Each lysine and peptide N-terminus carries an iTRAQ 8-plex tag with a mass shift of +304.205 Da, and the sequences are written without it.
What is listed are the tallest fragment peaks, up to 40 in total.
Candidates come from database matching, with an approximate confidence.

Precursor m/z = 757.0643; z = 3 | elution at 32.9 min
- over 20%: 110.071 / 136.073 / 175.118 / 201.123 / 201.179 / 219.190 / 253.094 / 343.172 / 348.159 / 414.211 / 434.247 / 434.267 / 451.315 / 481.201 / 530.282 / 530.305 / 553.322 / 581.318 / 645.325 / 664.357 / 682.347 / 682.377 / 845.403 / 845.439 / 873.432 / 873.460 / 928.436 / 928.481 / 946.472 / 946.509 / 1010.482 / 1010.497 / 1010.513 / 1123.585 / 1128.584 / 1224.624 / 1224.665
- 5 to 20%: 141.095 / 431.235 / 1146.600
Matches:
1) EFTYTVTLHDLDVANAR (prob. 0.99)
PTMs: only the fixed ones | Molecular formula: C94[13C]7H157N26[15N]O32 | Calculated mass: 2268.1693 Da | Matched intensity: 73% | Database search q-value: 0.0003 | From protein: DNA helicase (TEU_08265, A0A097QV22) | Protein positions: 231-247 | Taxon: Thermococcus eurythermalis | Precursor neutral mass: 2268.171 Da | Stretches of unproven order: D10-L11, A14-A16
Fragment ions:
y1: 175.118
y4: 431.235
y5: 530.305
y6: 645.325
y8: 873.432
y9: 1010.497
y10: 1123.585
y11: 1224.624
b1: 434.247
b2: 581.318
b3: 682.377
b4: 845.439
b5: 946.472
b7: 1146.600
y3-17: 343.172
y4-17: 414.211
b3-18: 664.357
b5-18: 928.481
b7-18: 1128.584
b14-18^2: 946.509
a2: 553.322
TV internal: 201.123
HDLD internal: 481.201
H immonium: 110.071
Y immonium: 136.073

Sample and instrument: Source organism: Thermococcus eurythermalis. Recorded for this sample: strain: A501; material: cells; medium: Thermococcales rich medium; genome: CP008887-CP008888. Peptides were produced with trypsin as the protease. Data acquired on TripleTOF 5600.